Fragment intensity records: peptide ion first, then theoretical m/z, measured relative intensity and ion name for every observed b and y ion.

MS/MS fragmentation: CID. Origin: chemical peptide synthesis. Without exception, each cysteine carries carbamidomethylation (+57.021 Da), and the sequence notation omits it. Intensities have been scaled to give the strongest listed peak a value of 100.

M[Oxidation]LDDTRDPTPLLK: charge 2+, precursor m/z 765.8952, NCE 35
  m/z = 260.197 relInt = 3.28 assignment = y2
  m/z = 373.281 relInt = 3.28 assignment = y3
  m/z = 376.154 relInt = 1.64 assignment = b3
  m/z = 470.334 relInt = 24.58 assignment = y4
  m/z = 491.181 relInt = 4.92 assignment = b4
  m/z = 520.809 relInt = 14.76 assignment = y9^2
  m/z = 531.232 relInt = 3.28 assignment = b9^2
  m/z = 571.381 relInt = 3.28 assignment = y5
  m/z = 578.322 relInt = 4.92 assignment = y10^2
  m/z = 579.758 relInt = 4.92 assignment = b10^2
  m/z = 635.836 relInt = 6.56 assignment = y11^2
  m/z = 636.300 relInt = 13.11 assignment = b11^2
  m/z = 668.434 relInt = 91.80 assignment = y6
  m/z = 692.842 relInt = 8.20 assignment = b12^2
  m/z = 748.329 relInt = 36.06 assignment = b6
  m/z = 783.461 relInt = 3.28 assignment = y7
  m/z = 863.356 relInt = 100.00 assignment = b7
  m/z = 1040.610 relInt = 11.47 assignment = y9
  m/z = 1061.457 relInt = 16.39 assignment = b9
  m/z = 1155.637 relInt = 3.28 assignment = y10
  m/z = 1271.594 relInt = 8.20 assignment = b11
  m/z = 1384.678 relInt = 8.20 assignment = b12

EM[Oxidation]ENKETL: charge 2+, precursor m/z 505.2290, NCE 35
  m/z = 233.150 relInt = 54.98 assignment = y2
  m/z = 277.085 relInt = 7.50 assignment = b2
  m/z = 324.637 relInt = 2.50 assignment = b5^2
  m/z = 362.192 relInt = 12.50 assignment = y3
  m/z = 389.158 relInt = 7.50 assignment = b6^2
  m/z = 406.128 relInt = 5.00 assignment = b3
  m/z = 439.682 relInt = 100.00 assignment = b7^2
  m/z = 440.708 relInt = 10.00 assignment = y7^2
  m/z = 490.287 relInt = 30.00 assignment = y4
  m/z = 604.330 relInt = 25.00 assignment = y5
  m/z = 648.266 relInt = 5.00 assignment = b5
  m/z = 733.373 relInt = 27.49 assignment = y6
  m/z = 777.308 relInt = 22.50 assignment = b6
  m/z = 878.356 relInt = 25.00 assignment = b7

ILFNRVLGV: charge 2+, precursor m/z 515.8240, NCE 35
  m/z = 175.108 relInt = 10.00 assignment = y2
  m/z = 227.175 relInt = 27.00 assignment = b2
  m/z = 288.192 relInt = 12.00 assignment = y3
  m/z = 329.206 relInt = 5.00 assignment = y6^2
  m/z = 372.232 relInt = 9.00 assignment = b6^2
  m/z = 374.244 relInt = 3.00 assignment = b3
  m/z = 387.260 relInt = 5.00 assignment = y4
  m/z = 402.740 relInt = 26.00 assignment = y7^2
  m/z = 428.774 relInt = 31.01 assignment = b7^2
  m/z = 457.285 relInt = 100.00 assignment = b8^2
  m/z = 459.282 relInt = 23.00 assignment = y8^2
  m/z = 488.287 relInt = 24.00 assignment = b4
  m/z = 543.361 relInt = 5.00 assignment = y5
  m/z = 644.388 relInt = 2.00 assignment = b5
  m/z = 657.404 relInt = 5.00 assignment = y6
  m/z = 743.456 relInt = 20.00 assignment = b6
  m/z = 804.473 relInt = 52.00 assignment = y7
  m/z = 856.540 relInt = 33.01 assignment = b7
  m/z = 913.562 relInt = 14.00 assignment = b8
  m/z = 917.557 relInt = 3.00 assignment = y8

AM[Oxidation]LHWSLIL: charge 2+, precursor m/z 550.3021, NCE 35
  m/z = 245.186 relInt = 8.00 assignment = y2
  m/z = 428.213 relInt = 11.00 assignment = b7^2
  m/z = 469.223 relInt = 2.00 assignment = b4
  m/z = 484.755 relInt = 100.00 assignment = b8^2
  m/z = 655.302 relInt = 2.00 assignment = b5
  m/z = 742.334 relInt = 2.00 assignment = b6
  m/z = 855.418 relInt = 37.01 assignment = b7
  m/z = 968.502 relInt = 26.00 assignment = b8

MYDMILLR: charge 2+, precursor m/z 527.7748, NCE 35
  m/z = 175.119 relInt = 5.00 assignment = y1
  m/z = 288.203 relInt = 14.00 assignment = y2
  m/z = 295.111 relInt = 24.00 assignment = b2
  m/z = 401.287 relInt = 25.00 assignment = y3
  m/z = 410.138 relInt = 22.00 assignment = b3
  m/z = 462.255 relInt = 3.00 assignment = y7^2
  m/z = 514.371 relInt = 22.00 assignment = y4
  m/z = 541.179 relInt = 5.00 assignment = b4
  m/z = 645.412 relInt = 17.00 assignment = y5
  m/z = 654.263 relInt = 15.00 assignment = b5
  m/z = 760.439 relInt = 100.00 assignment = y6
  m/z = 767.347 relInt = 11.00 assignment = b6
  m/z = 880.431 relInt = 8.00 assignment = b7
  m/z = 923.502 relInt = 25.00 assignment = y7

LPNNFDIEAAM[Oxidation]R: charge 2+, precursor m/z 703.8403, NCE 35
  m/z = 211.144 relInt = 1.01 assignment = b2
  m/z = 322.154 relInt = 3.03 assignment = y2
  m/z = 325.187 relInt = 2.02 assignment = b3
  m/z = 393.191 relInt = 8.08 assignment = y3
  m/z = 411.195 relInt = 3.03 assignment = y7^2
  m/z = 439.230 relInt = 8.08 assignment = b4
  m/z = 464.229 relInt = 21.22 assignment = y4
  m/z = 541.750 relInt = 3.03 assignment = y9^2
  m/z = 586.298 relInt = 12.12 assignment = b5
  m/z = 593.271 relInt = 35.35 assignment = y5
  m/z = 598.772 relInt = 6.06 assignment = y10^2
  m/z = 647.298 relInt = 100.00 assignment = y11^2
  m/z = 706.355 relInt = 2.02 assignment = y6
  m/z = 814.409 relInt = 5.05 assignment = b7
  m/z = 821.382 relInt = 48.49 assignment = y7
  m/z = 943.452 relInt = 8.08 assignment = b8
  m/z = 968.451 relInt = 21.22 assignment = y8
  m/z = 1014.489 relInt = 3.03 assignment = b9
  m/z = 1082.494 relInt = 14.14 assignment = y9
  m/z = 1085.526 relInt = 2.02 assignment = b10
  m/z = 1196.536 relInt = 18.18 assignment = y10
  m/z = 1232.562 relInt = 2.02 assignment = b11

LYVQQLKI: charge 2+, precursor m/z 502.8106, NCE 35
  m/z = 260.197 relInt = 18.99 assignment = y2
  m/z = 277.155 relInt = 41.99 assignment = b2
  m/z = 315.203 relInt = 4.00 assignment = y5^2
  m/z = 364.737 relInt = 5.00 assignment = y6^2
  m/z = 373.281 relInt = 6.00 assignment = y3
  m/z = 376.223 relInt = 11.00 assignment = b3
  m/z = 437.263 relInt = 56.98 assignment = b7^2
  m/z = 446.269 relInt = 89.99 assignment = y7^2
  m/z = 629.398 relInt = 25.00 assignment = y5
  m/z = 632.340 relInt = 8.00 assignment = b5
  m/z = 728.466 relInt = 100.00 assignment = y6
  m/z = 745.424 relInt = 58.98 assignment = b6
  m/z = 873.519 relInt = 26.00 assignment = b7
  m/z = 891.530 relInt = 8.00 assignment = y7

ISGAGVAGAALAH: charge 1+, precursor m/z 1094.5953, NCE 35
  m/z = 386.203 relInt = 3.37 assignment = b5
  m/z = 411.235 relInt = 25.85 assignment = y4
  m/z = 482.272 relInt = 14.61 assignment = y5
  m/z = 485.272 relInt = 3.37 assignment = b6
  m/z = 539.294 relInt = 37.08 assignment = y6
  m/z = 556.309 relInt = 3.37 assignment = b7
  m/z = 610.331 relInt = 33.72 assignment = y7
  m/z = 684.367 relInt = 12.36 assignment = b9
  m/z = 709.399 relInt = 20.23 assignment = y8
  m/z = 755.405 relInt = 82.03 assignment = b10
  m/z = 766.421 relInt = 32.59 assignment = y9
  m/z = 837.458 relInt = 12.36 assignment = y10
  m/z = 868.489 relInt = 69.68 assignment = b11
  m/z = 894.479 relInt = 59.57 assignment = y11
  m/z = 939.526 relInt = 100.00 assignment = b12
  m/z = 981.511 relInt = 8.99 assignment = y12

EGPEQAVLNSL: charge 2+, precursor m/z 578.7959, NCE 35
  m/z = 219.134 relInt = 30.98 assignment = y2
  m/z = 284.124 relInt = 4.23 assignment = b3
  m/z = 333.177 relInt = 23.95 assignment = y3
  m/z = 413.167 relInt = 9.86 assignment = b4
  m/z = 446.261 relInt = 71.80 assignment = y4
  m/z = 541.225 relInt = 18.31 assignment = b5
  m/z = 545.329 relInt = 14.08 assignment = y5
  m/z = 612.262 relInt = 14.08 assignment = b6
  m/z = 616.366 relInt = 8.45 assignment = y6
  m/z = 711.331 relInt = 100.00 assignment = b7
  m/z = 744.425 relInt = 8.45 assignment = y7
  m/z = 824.415 relInt = 38.03 assignment = b8
  m/z = 938.458 relInt = 26.75 assignment = b9
  m/z = 1025.490 relInt = 15.49 assignment = b10

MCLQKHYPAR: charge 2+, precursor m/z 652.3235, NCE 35
  m/z = 292.078 relInt = 12.00 assignment = b2
  m/z = 343.209 relInt = 17.00 assignment = y3
  m/z = 405.162 relInt = 9.00 assignment = b3
  m/z = 506.272 relInt = 33.01 assignment = y4
  m/z = 529.749 relInt = 1.00 assignment = b8^2
  m/z = 533.221 relInt = 10.00 assignment = b4
  m/z = 565.268 relInt = 1.00 assignment = b9^2
  m/z = 586.803 relInt = 11.00 assignment = y9^2
  m/z = 643.331 relInt = 100.00 assignment = y5
  m/z = 661.316 relInt = 2.00 assignment = b5
  m/z = 771.426 relInt = 16.00 assignment = y6
  m/z = 798.375 relInt = 1.00 assignment = b6
  m/z = 899.485 relInt = 11.00 assignment = y7
  m/z = 961.438 relInt = 18.01 assignment = b7
  m/z = 1012.569 relInt = 9.00 assignment = y8
  m/z = 1129.528 relInt = 4.00 assignment = b9